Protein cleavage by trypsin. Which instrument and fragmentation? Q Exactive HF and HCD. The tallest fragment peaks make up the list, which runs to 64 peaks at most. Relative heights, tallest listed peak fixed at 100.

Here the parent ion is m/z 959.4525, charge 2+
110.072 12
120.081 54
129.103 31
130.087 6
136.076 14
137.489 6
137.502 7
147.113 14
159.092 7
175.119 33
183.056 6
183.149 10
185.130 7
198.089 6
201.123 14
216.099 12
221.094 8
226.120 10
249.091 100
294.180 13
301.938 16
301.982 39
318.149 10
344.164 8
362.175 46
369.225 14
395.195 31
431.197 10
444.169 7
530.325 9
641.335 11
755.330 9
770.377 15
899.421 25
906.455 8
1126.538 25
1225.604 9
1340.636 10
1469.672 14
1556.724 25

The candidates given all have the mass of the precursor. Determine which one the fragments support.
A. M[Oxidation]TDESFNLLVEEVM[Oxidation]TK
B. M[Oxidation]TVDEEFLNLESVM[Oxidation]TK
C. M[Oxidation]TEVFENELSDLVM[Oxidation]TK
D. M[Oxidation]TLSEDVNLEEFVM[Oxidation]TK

D, which is M[Oxidation]TLSEDVNLEEFVM[Oxidation]TK. Matched b and y ions stand at 3 for A, 3 for B, 3 for C and 12 for D.

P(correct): 0.90
Annotation:
147.113,y1 +K
395.195,y3 +M[Oxidation]T
641.335,y5 +FV
770.377,y6 +E
899.421,y7 +E
1126.538,y9 +NL
1225.604,y10 +V
1340.636,y11 +D
1469.672,y12 +E
1556.724,y13 +S
249.091,b2 +M[Oxidation]T
362.175,b3 +L
129.103,y1-H2O
130.087,y1-NH3
344.164,b3-H2O
431.197,b4-H2O
221.094,a2
201.123,internal-LS
120.081,imm F